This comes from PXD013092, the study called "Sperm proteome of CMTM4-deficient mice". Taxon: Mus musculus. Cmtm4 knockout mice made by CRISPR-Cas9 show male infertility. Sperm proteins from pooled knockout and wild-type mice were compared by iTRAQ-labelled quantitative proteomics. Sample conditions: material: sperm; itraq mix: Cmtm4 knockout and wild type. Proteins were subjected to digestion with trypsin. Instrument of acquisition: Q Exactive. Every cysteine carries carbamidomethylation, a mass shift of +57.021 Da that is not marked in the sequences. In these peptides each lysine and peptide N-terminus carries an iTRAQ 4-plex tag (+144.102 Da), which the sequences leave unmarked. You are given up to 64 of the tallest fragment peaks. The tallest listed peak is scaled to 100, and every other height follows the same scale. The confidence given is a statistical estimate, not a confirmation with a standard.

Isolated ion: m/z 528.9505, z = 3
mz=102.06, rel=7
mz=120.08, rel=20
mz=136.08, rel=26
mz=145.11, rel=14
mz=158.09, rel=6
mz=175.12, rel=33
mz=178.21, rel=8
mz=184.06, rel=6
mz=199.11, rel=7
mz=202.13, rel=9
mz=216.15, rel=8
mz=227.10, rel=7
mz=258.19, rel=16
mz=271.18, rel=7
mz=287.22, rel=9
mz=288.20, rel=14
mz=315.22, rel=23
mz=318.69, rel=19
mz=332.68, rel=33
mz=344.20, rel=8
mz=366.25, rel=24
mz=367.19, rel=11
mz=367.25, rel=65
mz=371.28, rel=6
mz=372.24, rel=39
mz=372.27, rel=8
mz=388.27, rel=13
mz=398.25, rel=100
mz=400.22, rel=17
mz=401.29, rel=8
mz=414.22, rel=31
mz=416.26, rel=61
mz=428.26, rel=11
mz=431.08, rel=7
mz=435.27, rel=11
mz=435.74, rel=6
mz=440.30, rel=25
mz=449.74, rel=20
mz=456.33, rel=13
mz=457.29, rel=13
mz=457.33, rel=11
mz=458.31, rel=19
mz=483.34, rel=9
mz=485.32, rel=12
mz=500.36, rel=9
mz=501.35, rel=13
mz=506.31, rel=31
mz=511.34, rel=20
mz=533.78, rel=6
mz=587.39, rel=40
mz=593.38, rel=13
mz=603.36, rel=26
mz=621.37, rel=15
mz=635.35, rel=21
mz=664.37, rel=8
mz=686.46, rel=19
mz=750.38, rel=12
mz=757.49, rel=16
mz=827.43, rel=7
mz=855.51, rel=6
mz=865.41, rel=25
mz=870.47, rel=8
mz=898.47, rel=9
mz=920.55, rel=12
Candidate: LLSYVDDEAFIR
How sure: very high
Could also be: none
Elemental formula: C70[13C]3H113N16[15N]O22 | Theoretical neutral mass: 1583.8317 Da | Precursor mass error: -1.3 ppm | Share of listed intensity explained: 31%
Assignments:
102.06,immonium E
120.08,immonium F
136.08,immonium Y
145.11,tag ion
158.09,y1-NH3
175.12,y1
258.19,b1
271.18,y2-NH3
288.20,y2
371.28,b2
435.27,y3
440.30,b3-H2O
458.31,b3
506.31,y4
593.38,a4
603.36,b4-H2O
621.37,b4
635.35,y5
750.38,y6
865.41,y7